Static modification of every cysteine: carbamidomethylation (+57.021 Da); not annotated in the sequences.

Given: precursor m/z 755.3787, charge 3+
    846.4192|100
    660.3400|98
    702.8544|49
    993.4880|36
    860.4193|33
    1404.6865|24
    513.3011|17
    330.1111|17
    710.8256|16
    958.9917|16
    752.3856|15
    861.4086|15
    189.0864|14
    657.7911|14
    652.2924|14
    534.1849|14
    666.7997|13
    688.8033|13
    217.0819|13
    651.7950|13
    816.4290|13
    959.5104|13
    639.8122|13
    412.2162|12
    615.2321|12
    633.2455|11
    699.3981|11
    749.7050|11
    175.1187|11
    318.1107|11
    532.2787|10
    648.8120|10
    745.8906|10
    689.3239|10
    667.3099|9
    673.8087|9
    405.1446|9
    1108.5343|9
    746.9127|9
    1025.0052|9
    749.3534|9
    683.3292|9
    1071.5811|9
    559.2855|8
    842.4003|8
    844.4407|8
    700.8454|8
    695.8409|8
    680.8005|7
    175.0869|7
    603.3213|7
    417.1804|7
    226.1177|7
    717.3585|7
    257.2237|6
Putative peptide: DTMGEVKVPADKFWGAQTQR
Conf.: 99%
Next best: nothing close
Mods: none
Molecular formula: C99H154N28O31S
Precursor error: +3.8 ppm
Intensity explained: 65%
Bonds covered: 13 of 19
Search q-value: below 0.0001
Protein's organism: Bacillus atrophaeus
Fragment annotation:
- y7, 846.4192
- y6, 660.3400
- y12++, 702.8544
- y8, 993.4880
- b8, 860.4193
- y12, 1404.6865
- b3-H2O, 330.1111
- y17++, 958.9917
- y13++, 752.3856
- a2, 189.0864
- b5, 534.1849
- b2, 217.0819
- y14++, 816.4290
- internal-PADK, 412.2162
- b6-H2O, 615.2321
- b6, 633.2455
- precursor-NH3+++, 749.7050
- y1, 175.1187
- internal-MGE, 318.1107
- y4, 532.2787
- b4, 405.1446
- internal-PADKF, 559.2855
- b8-H2O, 842.4003
- b13-H2O++, 700.8454
- y5, 603.3213
- internal-MGEV, 417.1804

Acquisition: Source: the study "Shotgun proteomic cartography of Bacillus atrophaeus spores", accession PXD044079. Sample from Bacillus atrophaeus ATCC 9372. The sample: strain: ATCC 9372; material: spores; extract: SDS-PAGE single band, trypsin digest. Digestion: trypsin. Acquired on Q Exactive HF.